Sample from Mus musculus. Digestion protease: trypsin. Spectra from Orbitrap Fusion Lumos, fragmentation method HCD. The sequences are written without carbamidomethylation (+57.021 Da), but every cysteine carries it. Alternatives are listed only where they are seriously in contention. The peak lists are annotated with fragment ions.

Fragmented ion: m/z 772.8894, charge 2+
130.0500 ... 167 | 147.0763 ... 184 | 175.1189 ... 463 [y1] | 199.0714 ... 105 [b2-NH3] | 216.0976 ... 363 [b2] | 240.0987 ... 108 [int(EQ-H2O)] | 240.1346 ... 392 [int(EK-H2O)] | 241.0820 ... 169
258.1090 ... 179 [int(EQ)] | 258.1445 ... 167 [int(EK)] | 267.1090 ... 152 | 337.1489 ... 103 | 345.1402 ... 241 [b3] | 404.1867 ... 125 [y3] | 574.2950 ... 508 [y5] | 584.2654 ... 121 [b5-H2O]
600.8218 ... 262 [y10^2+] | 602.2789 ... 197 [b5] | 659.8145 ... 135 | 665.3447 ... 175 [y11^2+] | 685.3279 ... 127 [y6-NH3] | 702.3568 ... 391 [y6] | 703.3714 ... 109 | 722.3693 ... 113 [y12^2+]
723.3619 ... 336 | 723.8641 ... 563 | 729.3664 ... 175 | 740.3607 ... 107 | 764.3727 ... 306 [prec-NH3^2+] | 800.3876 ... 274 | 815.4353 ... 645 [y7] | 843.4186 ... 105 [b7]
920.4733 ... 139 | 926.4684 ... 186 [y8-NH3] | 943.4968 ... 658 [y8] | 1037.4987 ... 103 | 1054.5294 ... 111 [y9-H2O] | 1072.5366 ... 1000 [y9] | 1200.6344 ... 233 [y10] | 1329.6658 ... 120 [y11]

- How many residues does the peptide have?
  Peptide length = 13 residues.

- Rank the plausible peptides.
  - TNEKEQLQGLNDR (0.99)

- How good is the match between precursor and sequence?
  m/z (calc) = 772.8868; error = +3.4 ppm.

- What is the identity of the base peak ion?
  That peak, m/z 1072.5366, is y9: the last 9 residues (EQLQGLNDR), charge 1+.